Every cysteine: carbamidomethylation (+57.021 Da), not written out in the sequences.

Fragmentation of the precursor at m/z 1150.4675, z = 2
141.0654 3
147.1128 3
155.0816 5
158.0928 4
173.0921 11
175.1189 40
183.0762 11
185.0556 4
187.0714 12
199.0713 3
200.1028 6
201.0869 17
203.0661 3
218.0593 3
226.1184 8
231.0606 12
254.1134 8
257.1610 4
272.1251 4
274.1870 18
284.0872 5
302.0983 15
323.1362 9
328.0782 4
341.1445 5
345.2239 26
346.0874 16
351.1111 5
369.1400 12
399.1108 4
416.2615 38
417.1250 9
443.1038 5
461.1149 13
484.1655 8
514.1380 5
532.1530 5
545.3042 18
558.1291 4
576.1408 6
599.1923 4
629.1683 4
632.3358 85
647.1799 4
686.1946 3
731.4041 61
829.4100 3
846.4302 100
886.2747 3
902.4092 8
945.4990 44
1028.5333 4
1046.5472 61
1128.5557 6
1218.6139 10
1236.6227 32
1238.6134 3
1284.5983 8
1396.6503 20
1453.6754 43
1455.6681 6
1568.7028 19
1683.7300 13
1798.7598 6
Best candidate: EAADDDDDGCW[+3.9949]TVDVSEAAVR
Reliability: 90%
PTMs: oxidation to kynurenine on W11
Elemental formula: C91H138N26O42S
Matched intensity: 87%
Bonds covered: 18 of 20
Labelled peaks: 175.1189 [y1]; 274.1870 [y2]; 345.2239 [y3]; 416.2615 [y4]; 545.3042 [y5]; 632.3358 [y6]; 731.4041 [y7]; 846.4302 [y8]; 945.4990 [y9]; 1046.5472 [y10]; 1236.6227 [y11]; 1396.6503 [y12]; 1453.6754 [y13]; 1568.7028 [y14]; 1683.7300 [y15]; 1798.7598 [y16]; 201.0869 [b2]; 272.1251 [b3]; 158.0928 [y1-NH3]; 257.1610 [y2-NH3]; 829.4100 [y8-NH3]; 1028.5333 [y10-H2O]; 1218.6139 [y11-H2O]; 183.0762 [b2-H2O]; 254.1134 [b3-H2O]; 369.1400 [b4-H2O]; 484.1655 [b5-H2O]; 599.1923 [b6-H2O]; 886.2747 [b9-H2O]; 173.0921 [a2]; 187.0714 [internal-AD]; 203.0661 [internal-DD-CO]; 218.0593 [internal-GC]; 231.0606 [internal-DD]; 302.0983 [internal-ADD]; 346.0874 [internal-DDD]; 351.1111 [internal-CW[+3.9949]]; 417.1250 [internal-ADDD]; 461.1149 [internal-DDDD]

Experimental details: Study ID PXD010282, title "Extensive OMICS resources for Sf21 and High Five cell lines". Species in the dataset: Spodoptera frugiperda and Trichoplusia ni. Conditions of this sample: strain: Sf21; material: cells; extract: tryptic peptides, high pH reversed-phase prefractionated; method: MaxQuant Andromeda peak list, HCD FTMS. Protein digestion was performed with trypsin. Fragments with a clear isotope pattern were recalculated as singly charged ions.